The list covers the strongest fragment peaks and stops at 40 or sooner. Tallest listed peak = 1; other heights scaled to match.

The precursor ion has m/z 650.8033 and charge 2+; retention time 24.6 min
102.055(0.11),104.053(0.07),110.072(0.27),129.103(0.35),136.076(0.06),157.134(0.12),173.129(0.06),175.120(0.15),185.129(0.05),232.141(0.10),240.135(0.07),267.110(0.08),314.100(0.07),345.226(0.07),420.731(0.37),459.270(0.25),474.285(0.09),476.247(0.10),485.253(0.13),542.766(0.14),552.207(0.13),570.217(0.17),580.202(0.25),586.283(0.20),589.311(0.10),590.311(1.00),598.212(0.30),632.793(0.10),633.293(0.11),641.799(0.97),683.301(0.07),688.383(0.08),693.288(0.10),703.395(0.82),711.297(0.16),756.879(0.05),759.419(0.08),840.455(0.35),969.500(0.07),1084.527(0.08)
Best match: ESDEHIMNLGR 0.99
PTMs: none | Mass error: +3.3 ppm | Explained intensity: 81% | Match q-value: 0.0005 | Taxon: Nitratidesulfovibrio vulgaris | Peptide ends: one end was not made by the enzyme | Stretches of unproven order: none
Fragment ions: 175.120 is y_1, 232.141 is y_2, 345.226 is y_3, 459.270 is y_4, 590.311 is y_5, 703.395 is y_6, 840.455 is y_7, 420.731 is y_7^2+, 969.500 is y_8, 485.253 is y_8^2+, 1084.527 is y_9, 542.766 is y_9^2+, 586.283 is y_10^2+, 598.212 is b_5, 711.297 is b_6, 476.247 is y_8-18^2+, 314.100 is b_3-18, 580.202 is b_5-18, 693.288 is b_6-18, 102.055 is a_1, 570.217 is a_5, 683.301 is a_6, 641.799 is p-18^2+, 267.110 is EH internal, 104.053 is imm. M, 110.072 is imm. H

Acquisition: Species in the dataset: Nitratidesulfovibrio vulgaris str. Hildenborough and Methanococcus maripaludis S2. The sample: material: whole cells; medium: CCMA medium, anaerobic, 37 °C; time: stationary phase. The protease used was trypsin. Run on Orbitrap Exploris 480, fragmented with HCD.